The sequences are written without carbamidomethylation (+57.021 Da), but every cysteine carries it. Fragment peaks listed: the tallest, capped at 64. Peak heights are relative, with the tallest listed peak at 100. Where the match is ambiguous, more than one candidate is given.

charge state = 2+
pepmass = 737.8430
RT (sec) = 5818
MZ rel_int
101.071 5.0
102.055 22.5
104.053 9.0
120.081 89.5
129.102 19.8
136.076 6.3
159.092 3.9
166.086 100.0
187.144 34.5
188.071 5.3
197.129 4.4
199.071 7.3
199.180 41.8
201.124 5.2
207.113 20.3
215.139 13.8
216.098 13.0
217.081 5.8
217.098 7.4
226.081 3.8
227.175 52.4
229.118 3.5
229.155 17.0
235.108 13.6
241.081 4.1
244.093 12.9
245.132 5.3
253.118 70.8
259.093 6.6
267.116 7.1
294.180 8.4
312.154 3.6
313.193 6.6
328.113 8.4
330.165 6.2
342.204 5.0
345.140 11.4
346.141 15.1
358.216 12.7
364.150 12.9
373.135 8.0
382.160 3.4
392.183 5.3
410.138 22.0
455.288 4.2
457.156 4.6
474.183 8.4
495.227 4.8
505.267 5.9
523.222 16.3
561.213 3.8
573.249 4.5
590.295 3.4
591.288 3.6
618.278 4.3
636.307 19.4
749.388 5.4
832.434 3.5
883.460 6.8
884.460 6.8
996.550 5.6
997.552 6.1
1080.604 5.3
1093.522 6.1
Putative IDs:
- ILMYDITNEESF (confident, 99%)
Elemental formula: C66H99N13O23S
Monoisotopic mass: 1473.6697 Da
Precursor error: +1.2 ppm
Explained intensity: 77%
Bonds covered: 7 of 11
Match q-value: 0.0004
Precursor neutral mass: 1473.671 Da
Residues the ladder does not order: Y4-D5, T7-E9
Peak labels:
ion	m/z
immonium E	102.055
immonium M	104.053
immonium F	120.081
immonium Y	136.076
y(1)+	166.086
IT-CO internal	187.144
IT-H2O internal	197.129
ES-H2O internal	199.071
a(2)+	199.180
DI-CO internal	201.124
IT internal	215.139
TN internal	216.098
ES internal	217.081
NE-H2O internal	226.081
b(2)+	227.175
DI internal	229.118
y(2)-H2O+	235.108
EE-H2O internal	241.081
NE internal	244.093
LM internal	245.132
y(2)+	253.118
EE internal	259.093
DIT-H2O internal	312.154
DIT internal	330.165
TNE internal	345.140
b(3)+	358.216
y(3)-H2O+	364.150
NEE internal	373.135
y(3)+	382.160
YDI internal	392.183
MYD internal	410.138
TNEE internal	474.183
LMYD internal	523.222
b(5)+	636.307
b(6)+	749.388
b(7)-H2O+	832.434
b(9)+	1093.522

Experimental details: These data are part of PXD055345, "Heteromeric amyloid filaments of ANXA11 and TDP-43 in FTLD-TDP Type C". The specimen is from Homo sapiens. Sample conditions: material: prefrontal cortex, sarkosyl-insoluble filament extract; clinical group: FTLD-TDP type C; extract: sarkosyl-insoluble, chymotrypsin digest; fraction: 3. Proteins were cut into peptides with chymotrypsin. Mass spectrometer: Q Exactive Plus. Fragmentation method: HCD.